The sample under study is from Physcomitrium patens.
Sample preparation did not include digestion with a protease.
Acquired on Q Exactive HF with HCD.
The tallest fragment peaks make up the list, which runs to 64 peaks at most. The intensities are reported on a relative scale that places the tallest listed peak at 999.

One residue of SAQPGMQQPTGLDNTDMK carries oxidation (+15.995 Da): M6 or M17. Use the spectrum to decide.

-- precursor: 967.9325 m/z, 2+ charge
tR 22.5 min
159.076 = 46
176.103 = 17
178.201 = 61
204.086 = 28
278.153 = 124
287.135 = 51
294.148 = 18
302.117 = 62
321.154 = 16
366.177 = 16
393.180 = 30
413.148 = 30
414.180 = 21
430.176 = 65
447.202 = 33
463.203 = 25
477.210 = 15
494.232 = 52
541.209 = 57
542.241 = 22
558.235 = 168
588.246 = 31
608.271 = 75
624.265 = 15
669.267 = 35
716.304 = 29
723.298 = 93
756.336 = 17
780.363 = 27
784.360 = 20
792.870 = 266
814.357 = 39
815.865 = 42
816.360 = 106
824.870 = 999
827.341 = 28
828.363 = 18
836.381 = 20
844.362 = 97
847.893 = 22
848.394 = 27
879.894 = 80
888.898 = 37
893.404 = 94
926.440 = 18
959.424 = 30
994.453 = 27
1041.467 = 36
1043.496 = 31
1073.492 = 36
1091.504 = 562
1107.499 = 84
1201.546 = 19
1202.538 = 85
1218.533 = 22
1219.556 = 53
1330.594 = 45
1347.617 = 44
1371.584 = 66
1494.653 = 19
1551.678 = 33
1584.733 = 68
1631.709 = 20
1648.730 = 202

Modification at M6 explains y2 at 278.153, b8 at 844.362 and y10 at 1091.504; modification at M17 does not. Result: site M6, SAQPGM[Oxidation]QQPTGLDNTDMK.

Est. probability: 99%
Matched peaks:
* 159.076 = b2
* 278.153 = y2
* 287.135 = b3
* 302.117 = int(PGM[Oxidation])
* 366.177 = b4-H2O
* 393.180 = y3
* 430.176 = int(QPGM[Oxidation])
* 494.232 = y4
* 558.235 = int(PGM[Oxidation]QQ)
* 588.246 = b6
* 608.271 = y5
* 716.304 = b7
* 723.298 = y6
* 780.363 = b8-CH4SO
* 792.870 = y15-CH4SO++
* 815.865 = y15-H2O++
* 816.360 = y15-NH3++
* 824.870 = y15++
* 827.341 = b8-NH3
* 836.381 = y7
* 844.362 = b8
* 879.894 = y16-H2O++
* 888.898 = y16++
* 893.404 = y8
* 959.424 = precursor-NH3++
* 994.453 = y9
* 1073.492 = y10-H2O
* 1091.504 = y10
* 1201.546 = y11-H2O
* 1202.538 = y11-NH3
* 1219.556 = y11
* 1330.594 = y12-NH3
* 1347.617 = y12
* 1494.653 = y13
* 1551.678 = y14
* 1584.733 = y15-CH4SO
* 1631.709 = y15-NH3
* 1648.730 = y15